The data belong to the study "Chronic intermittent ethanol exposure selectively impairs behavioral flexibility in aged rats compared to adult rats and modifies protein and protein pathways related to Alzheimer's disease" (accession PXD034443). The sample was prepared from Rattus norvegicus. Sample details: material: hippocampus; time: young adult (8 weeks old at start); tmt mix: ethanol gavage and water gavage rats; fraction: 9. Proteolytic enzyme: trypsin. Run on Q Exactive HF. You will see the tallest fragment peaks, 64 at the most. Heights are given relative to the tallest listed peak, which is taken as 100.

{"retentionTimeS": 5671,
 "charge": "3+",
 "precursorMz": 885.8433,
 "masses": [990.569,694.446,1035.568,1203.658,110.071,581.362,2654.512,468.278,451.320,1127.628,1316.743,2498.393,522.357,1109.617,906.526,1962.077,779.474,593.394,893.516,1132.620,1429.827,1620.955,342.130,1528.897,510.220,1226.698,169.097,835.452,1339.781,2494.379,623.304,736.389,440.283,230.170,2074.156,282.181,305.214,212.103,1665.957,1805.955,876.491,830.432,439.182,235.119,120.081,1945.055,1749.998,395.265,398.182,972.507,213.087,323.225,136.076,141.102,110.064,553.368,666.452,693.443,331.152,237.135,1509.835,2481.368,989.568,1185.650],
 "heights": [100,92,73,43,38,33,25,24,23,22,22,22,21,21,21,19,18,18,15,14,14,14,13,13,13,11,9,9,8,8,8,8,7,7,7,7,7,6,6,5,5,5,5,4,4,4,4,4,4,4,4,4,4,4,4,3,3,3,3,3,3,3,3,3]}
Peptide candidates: {"[TMTpro]-YILPDEPAIIVHPNWAAK[TMTpro]": "very strong"}
Calculated monoisotopic mass: 2654.5081 Da; Mass error: -0.0 ppm; Intensity explained: 84%; Backbone bonds with an ion: 16 of 17; Neutral mass: 2654.508 Da; Order taken from the database: P4-D5
Fragment ions: 110.07 immonium H, 136.08 immonium Y, 141.10 int PA-CO, 169.10 int PA, 212.10 int PN, 213.09 int PD, 235.12 int HP, 237.14 int VH, 282.18 int PAI, 305.21 whole tag, 342.13 int PDE, 395.27 int PAII, 398.18 int PNW, 439.18 int PDEP, 440.28 a1, 451.32 y1, 468.28 b1, 510.22 int PDEPA, 522.36 y2, 553.37 a2, 581.36 b2, 593.39 y3, 623.30 int PDEPAI, 666.45 a3, 694.45 b3, 779.47 y4, 876.49 y5-NH3, 893.52 y5, 906.53 b5, 990.57 y6, 1035.57 b6, 1127.63 y7, 1132.62 b7, 1185.65 b8-H2O, 1203.66 b8, 1226.70 y8, 1316.74 b9, 1339.78 y9, 1429.83 b10, 1528.90 b11, 1620.96 y12, 1665.96 b12, 1750.00 y13, 1945.06 y15-NH3, 1962.08 y15